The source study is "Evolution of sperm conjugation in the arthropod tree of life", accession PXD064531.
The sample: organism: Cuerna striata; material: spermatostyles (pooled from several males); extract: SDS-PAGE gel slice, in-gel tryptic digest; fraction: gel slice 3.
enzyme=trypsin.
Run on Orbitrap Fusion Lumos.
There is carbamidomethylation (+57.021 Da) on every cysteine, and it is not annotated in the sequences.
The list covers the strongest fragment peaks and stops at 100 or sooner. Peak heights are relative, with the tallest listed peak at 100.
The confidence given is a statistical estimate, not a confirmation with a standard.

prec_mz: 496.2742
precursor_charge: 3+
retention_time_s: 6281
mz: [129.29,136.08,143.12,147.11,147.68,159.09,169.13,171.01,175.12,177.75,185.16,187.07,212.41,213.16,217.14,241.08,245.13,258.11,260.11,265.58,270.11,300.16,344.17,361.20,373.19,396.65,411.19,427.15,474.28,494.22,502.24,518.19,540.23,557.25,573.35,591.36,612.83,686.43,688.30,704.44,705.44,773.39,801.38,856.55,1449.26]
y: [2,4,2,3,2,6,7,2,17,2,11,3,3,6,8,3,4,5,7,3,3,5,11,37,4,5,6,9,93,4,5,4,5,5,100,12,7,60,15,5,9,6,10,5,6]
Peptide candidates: {"IMQEEGLLVLWR": "high, 99%"}
PTMs: none
Matched intensity: 78%
Bonds covered: 9 of 11
Protein match: Mitochondrial 2-oxoglutarate/malate carrier protein (g.40966, A0A1B6FLT0)
Position in protein: 160-171
Observed mass: 1485.801 Da
Peaks accounted for:
573.35: y4
474.28: y3
686.43: y5
361.20: y2
175.12: y1
688.30: b6
344.17: y2-NH3
185.16: internal LV-CO
801.38: b7
217.14: a2
612.83: y10-H2O^2
260.11: internal MQ
213.16: internal LV
773.39: a7
159.09: immonium W
856.55: y7
258.11: internal QE
373.19: b3
245.13: b2
187.07: internal EG